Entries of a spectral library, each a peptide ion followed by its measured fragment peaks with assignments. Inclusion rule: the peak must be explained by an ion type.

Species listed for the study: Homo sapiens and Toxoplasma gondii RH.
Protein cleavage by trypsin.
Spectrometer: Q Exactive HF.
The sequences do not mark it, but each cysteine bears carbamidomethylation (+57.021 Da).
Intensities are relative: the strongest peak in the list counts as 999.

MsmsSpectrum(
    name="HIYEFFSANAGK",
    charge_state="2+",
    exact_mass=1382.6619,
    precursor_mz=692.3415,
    mz_array=[110.072,120.081,129.103,130.087,136.076,147.113,204.135,223.156,251.151,258.147,275.172,293.113,372.188,389.215,396.203,414.213,440.185,460.258,530.264,543.260,547.288,683.835,690.334,809.397,837.398,906.407,924.417,970.463,1116.511,1133.531],
    intensity_array=[89,48,67,28,54,54,43,306,160,32,44,42,27,96,107,32,47,70,33,100,171,24,245,44,68,73,115,97,148,999],
    label=["H immonium","F immonium","y1-H2O","y1-NH3","Y immonium","y1","y2","a2","b2","y3-NH3","y3","int. YE","y4-NH3","y4","b3-H2O","b3","int. YEF","y5","y6-NH3","b4","y6","p-NH3²⁺","b5","a6","b6","b7-H2O","b7","y9","y10-NH3","y10"]
)
Reliability: 99%

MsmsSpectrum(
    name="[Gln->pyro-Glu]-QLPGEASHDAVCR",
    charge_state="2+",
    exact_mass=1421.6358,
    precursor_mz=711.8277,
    mz_array=[110.072,175.120,284.125,355.161,379.176,422.692,458.208,505.257,513.725,551.241,590.762,599.768,620.283,757.345,897.411,915.412,918.401,989.442,1044.456,1101.477,1198.529],
    intensity_array=[51,65,144,93,90,66,61,267,58,175,163,999,335,551,66,824,120,113,154,647,156],
    label=["H immonium","y1","int. PGE","int. PGEA","y6²⁺","y7²⁺","y8²⁺","y4","y9-H2O²⁺","y10²⁺","y11-H2O²⁺","y11²⁺","y5","y6","y8-H2O","y8","b9","b10","y9","y10","y11"]
)
Reliability: 99%

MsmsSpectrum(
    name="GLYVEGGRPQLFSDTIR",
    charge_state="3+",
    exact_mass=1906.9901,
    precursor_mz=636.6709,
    mz_array=[120.081,136.076,143.118,175.119,235.144,242.150,263.139,334.178,389.252,659.353,673.863,729.879,738.385,779.401,787.919,851.461,869.451,1076.572],
    intensity_array=[15,67,18,41,31,14,21,41,62,21,453,133,999,43,607,28,296,273],
    label=["F immonium","Y immonium","a2","y1","int. YV-CO","int. QL","int. YV","b3","y3","b12²⁺","y12²⁺","y13-NH3²⁺","y6","y14-NH3²⁺","y14²⁺","y7","y15²⁺","y9"]
)
Reliability: 99%